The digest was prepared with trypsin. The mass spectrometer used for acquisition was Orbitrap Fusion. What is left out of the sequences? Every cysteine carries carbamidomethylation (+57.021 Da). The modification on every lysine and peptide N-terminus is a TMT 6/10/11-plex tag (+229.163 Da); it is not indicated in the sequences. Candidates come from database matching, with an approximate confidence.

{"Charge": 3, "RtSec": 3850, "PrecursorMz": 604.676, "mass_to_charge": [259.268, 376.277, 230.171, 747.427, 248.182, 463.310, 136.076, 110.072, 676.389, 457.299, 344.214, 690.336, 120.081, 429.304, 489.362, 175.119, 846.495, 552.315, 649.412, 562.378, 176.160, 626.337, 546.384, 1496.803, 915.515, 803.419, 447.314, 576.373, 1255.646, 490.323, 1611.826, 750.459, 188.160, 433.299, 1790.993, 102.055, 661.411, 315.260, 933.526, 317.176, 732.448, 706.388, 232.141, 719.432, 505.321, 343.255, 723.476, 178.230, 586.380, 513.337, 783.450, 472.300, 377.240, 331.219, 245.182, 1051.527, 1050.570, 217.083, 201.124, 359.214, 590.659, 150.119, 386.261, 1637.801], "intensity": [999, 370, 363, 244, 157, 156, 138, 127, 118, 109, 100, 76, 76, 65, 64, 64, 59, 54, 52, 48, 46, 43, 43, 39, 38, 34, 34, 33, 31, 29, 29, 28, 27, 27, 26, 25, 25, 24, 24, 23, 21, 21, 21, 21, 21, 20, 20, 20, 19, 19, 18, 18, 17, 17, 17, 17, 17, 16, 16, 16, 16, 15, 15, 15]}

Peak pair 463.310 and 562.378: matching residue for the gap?
The residue mass of valine (V) is 99.068, which matches the gap of 99.068.

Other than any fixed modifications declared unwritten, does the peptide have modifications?
No, there is none to report.

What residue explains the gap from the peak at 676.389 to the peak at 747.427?
The gap comes to 71.038. The residue that fits is alanine (A), residue mass 71.037.

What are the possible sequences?
FIDAAVSETSVSK (99%)

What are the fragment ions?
{"102.06": "imm E", "120.08": "imm F", "230.17": "whole tag", "376.28": "y1", "377.24": "b1", "463.31": "y2", "490.32": "b2", "562.38": "y3", "649.41": "y4", "676.39": "b4", "719.43": "a5", "732.45": "y5-H2O", "747.43": "b5", "750.46": "y5", "846.50": "b6", "915.52": "b7-H2O", "933.53": "b7"}

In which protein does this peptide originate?
ComE operon protein 4 (comER, P39696), residues 183 to 195.

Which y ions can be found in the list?
y1, y2, y3, y4 and y5.

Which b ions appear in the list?
b1, b2, b4, b5, b6 and b7.